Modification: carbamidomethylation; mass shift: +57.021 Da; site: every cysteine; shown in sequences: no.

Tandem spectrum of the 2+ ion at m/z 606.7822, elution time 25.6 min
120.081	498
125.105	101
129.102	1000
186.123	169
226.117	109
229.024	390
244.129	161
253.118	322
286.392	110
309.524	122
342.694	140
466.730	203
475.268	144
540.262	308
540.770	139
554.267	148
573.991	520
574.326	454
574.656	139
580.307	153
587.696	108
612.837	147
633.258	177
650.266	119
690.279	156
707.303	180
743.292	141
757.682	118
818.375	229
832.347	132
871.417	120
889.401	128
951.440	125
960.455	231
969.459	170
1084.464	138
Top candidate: KDMEEGKAAFS - confident, 99%
Molecular formula: C51H81N13O19S
Theoretical neutral mass: 1211.5492 Da
Cleavages seen: 8 of 10
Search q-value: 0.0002
Species: Homo sapiens
Neutral mass: 1211.550 Da
Peak assignments: imm(F) 120.081; b2-H2O 226.117; b2 244.129; y2 253.118; b10++ 554.267; y6 580.307; b5 633.258; b6 690.279; b7 818.375; b8 889.401; y9-H2O 951.440; b9 960.455; y10 1084.464

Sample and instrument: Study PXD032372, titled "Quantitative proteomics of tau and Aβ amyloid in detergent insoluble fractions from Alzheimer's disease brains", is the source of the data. Sample organism: Homo sapiens. Digestion of the proteins employed Lys-N. Data were collected with HCD fragmentation on Orbitrap Eclipse.